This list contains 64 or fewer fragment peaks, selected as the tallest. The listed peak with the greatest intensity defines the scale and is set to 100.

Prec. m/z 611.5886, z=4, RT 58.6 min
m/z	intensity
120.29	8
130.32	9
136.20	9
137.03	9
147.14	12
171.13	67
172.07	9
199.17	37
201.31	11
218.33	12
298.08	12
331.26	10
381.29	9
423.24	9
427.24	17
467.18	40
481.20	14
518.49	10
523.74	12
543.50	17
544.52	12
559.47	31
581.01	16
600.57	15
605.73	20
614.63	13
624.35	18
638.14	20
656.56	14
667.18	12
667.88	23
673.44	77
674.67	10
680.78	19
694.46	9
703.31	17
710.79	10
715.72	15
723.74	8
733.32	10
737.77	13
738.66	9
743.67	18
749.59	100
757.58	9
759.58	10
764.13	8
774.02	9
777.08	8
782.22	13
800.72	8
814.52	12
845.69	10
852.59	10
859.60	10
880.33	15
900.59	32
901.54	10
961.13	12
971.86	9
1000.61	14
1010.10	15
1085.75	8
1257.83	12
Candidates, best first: {"VVVEPPRDASHGDLATNAALVLAK": 0.99}
Molecular formula: C107H179N31O34
Error: +0.9 ppm
Matched intensity: 29%
Bond coverage: 8 of 23
Source protein: Arginine--tRNA ligase (argS, A9W7L3)
Organism: Methylorubrum extorquens
Assignments: y1 at 147.14, y2 at 218.33, y3 at 331.26, y5 at 543.50, y9 at 900.59, y12++ at 600.57, y20+++ at 673.44, b2 at 199.17, b4 at 427.24, b7-H2O at 759.58, a2 at 171.13, y9 isotope at 901.54

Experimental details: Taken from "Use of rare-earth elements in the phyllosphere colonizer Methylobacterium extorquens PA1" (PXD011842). This one is from Methylorubrum extorquens PA1. The sample: strain: PA1; material: bacterial cells. Protein digestion was performed with trypsin. Measured on Orbitrap Fusion (HCD). Low-resolution MS/MS; allow 0.5 m/z on fragment masses.